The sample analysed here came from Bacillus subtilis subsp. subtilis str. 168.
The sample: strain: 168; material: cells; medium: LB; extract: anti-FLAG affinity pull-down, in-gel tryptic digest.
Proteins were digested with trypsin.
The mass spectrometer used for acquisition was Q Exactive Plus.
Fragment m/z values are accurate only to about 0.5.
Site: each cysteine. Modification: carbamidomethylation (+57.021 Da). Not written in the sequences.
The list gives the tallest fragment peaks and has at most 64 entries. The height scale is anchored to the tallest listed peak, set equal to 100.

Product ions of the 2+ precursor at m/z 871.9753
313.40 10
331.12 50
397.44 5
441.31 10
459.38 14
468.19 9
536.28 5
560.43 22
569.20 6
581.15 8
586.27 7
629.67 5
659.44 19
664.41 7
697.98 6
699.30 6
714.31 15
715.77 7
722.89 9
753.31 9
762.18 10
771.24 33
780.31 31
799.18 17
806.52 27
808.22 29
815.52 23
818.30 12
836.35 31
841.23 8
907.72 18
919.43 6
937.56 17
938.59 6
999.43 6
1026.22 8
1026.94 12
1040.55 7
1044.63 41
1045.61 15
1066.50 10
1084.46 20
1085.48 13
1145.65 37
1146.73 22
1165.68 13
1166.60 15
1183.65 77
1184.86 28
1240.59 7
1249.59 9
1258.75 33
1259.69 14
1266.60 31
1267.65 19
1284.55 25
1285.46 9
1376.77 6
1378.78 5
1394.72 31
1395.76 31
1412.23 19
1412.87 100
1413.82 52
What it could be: {"LANGELTHTFVTKPSK": 0.99}
Molecular formula: C78H127N21O24
Monoisotopic mass: 1741.9363 Da
Precursor mass error: -0.1 ppm
Bonds covered: 13 of 15
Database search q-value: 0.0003
Source protein: Methyl-accepting chemotaxis protein McpC (mcpC, P54576)
Location: 69-84
Organism: Bacillus subtilis
Stretches of unproven order: G4-E5, P14-S15
Fragment ions:
313.40 10 ?
331.12 50 y3
397.44 5 ?
441.31 10 y4-H2O
459.38 14 y4
468.19 9 b5-NH3
536.28 5 ?
560.43 22 y5
569.20 6 ?
581.15 8 b6-NH3
586.27 7 ?
629.67 5 ?
659.44 19 y6
664.41 7 ?
697.98 6 ?
699.30 6 b7
714.31 15 ?
715.77 7 ?
722.89 9 y13(2+)
753.31 9 ?
762.18 10 ?
771.24 33 ?
780.31 31 y14(2+)
799.18 17 b15(2+)
806.52 27 y7
808.22 29 ?
815.52 23 y15(2+)
818.30 12 b8-H2O
836.35 31 b8
841.23 8 ?
907.72 18 y8
919.43 6 b9-H2O
937.56 17 b9
938.59 6 b9 M+1
999.43 6 ?
1026.22 8 ?
1026.94 12 ?
1040.55 7 ?
1044.63 41 y9
1045.61 15 y9 M+1
1066.50 10 b10-H2O
1084.46 20 b10
1085.48 13 b10 M+1
1145.65 37 y10
1146.73 22 y10 M+1
1165.68 13 b11-H2O
1166.60 15 b11-NH3
1183.65 77 b11
1184.86 28 ?
1240.59 7 y11-H2O
1249.59 9 ?
1258.75 33 y11
1259.69 14 y11 M+1
1266.60 31 b12-H2O
1267.65 19 ?
1284.55 25 b12
1285.46 9 b12 M+1
1376.77 6 ?
1378.78 5 ?
1394.72 31 b13-H2O
1395.76 31 b13-NH3
1412.23 19 ?
1412.87 100 b13
1413.82 52 b13 M+1